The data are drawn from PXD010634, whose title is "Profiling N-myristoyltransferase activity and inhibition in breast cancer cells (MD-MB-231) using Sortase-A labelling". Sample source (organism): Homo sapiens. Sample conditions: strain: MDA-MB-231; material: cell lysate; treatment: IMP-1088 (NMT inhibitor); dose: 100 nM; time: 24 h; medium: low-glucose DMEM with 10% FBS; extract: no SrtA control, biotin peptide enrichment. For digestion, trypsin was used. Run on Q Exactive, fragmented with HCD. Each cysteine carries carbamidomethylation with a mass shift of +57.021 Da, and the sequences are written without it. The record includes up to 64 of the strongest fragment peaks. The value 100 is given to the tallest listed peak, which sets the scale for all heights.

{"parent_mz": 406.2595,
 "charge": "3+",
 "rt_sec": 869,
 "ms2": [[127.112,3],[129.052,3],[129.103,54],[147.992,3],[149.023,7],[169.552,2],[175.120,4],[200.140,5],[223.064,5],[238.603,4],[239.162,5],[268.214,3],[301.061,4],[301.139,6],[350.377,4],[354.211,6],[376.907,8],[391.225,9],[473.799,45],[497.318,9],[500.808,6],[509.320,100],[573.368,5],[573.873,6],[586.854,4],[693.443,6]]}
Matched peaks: y1+ at 175.120 | b2+ at 200.140 | y8++ at 473.799 | y4+ at 497.318 | y9-NH3++ at 500.808 | y9++ at 509.320 | y10++ at 573.368 | y10++ iso1 at 573.873 | y6+ at 693.443
Proposed sequence: AKAPRPVPKPR 99%
Modified residues: none
Matched intensity: 58%
Bond coverage: 6 of 10
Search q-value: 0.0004
Protein match: Multivesicular body subunit 12A (MVB12A, Q96EY5)
Protein's organism: Homo sapiens
Order not shown by the fragments: P4-R5, P6-V7, P8-P10